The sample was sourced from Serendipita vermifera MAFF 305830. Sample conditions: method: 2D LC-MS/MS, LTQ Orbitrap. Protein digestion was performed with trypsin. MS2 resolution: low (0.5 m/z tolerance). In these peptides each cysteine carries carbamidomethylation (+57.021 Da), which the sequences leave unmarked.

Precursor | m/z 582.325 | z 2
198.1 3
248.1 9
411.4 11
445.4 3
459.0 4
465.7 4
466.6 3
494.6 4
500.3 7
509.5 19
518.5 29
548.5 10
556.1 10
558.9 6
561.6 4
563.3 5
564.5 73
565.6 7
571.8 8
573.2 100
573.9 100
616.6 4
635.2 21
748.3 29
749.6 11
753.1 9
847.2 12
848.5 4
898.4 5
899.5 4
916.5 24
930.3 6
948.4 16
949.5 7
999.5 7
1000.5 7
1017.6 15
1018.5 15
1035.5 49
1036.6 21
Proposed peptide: KSTVLSHYTK
Match probability: 99%
PTMs: none; Formula: C52H86N14O16; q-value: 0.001; Organism: Serendipita vermifera
Peak assignments:
| m/z | ion |
|---|---|
| 248.1 | y2 |
| 411.4 | y3 |
| 548.5 | y4 |
| 635.2 | y5 |
| 748.3 | y6 |
| 847.2 | y7 |
| 948.4 | y8 |
| 1035.5 | y9 |
| 518.5 | y9^2 |
| 616.6 | b6 |
| 916.5 | b8 |
| 1017.6 | b9 |
| 930.3 | y8-H2O |
| 465.7 | y8-H2O^2 |
| 198.1 | b2-H2O |
| 898.4 | b8-H2O |
| 999.5 | b9-H2O |
| 509.5 | b9^2 or y9-H2O^2 |
| 573.2 | precursor-H2O^2 |
| 949.5 | y8+i |
| 1036.6 | y9+i |